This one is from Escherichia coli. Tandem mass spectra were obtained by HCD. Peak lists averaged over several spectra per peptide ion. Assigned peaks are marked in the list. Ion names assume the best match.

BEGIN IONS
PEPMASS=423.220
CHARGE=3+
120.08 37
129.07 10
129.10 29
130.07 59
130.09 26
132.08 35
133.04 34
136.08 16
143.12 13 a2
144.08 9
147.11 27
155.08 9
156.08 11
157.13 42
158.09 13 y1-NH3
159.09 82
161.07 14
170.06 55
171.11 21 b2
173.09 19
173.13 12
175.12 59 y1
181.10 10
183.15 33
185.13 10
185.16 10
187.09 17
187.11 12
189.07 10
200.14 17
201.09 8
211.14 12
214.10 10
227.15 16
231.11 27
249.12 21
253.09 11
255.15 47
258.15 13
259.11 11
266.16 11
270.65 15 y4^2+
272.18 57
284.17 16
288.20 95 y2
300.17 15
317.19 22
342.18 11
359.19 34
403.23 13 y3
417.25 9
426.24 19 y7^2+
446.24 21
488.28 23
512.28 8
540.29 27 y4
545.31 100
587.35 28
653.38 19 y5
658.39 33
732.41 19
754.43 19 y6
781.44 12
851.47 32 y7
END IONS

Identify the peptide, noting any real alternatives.
LGMDPTIHDIR (99%)

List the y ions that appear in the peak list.
y1, y2, y3, y4, y5, y6 and y7.

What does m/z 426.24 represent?
Peak at m/z 426.24, assigned y7^2+: the last 7 residues (PTIHDIR), charge 2+.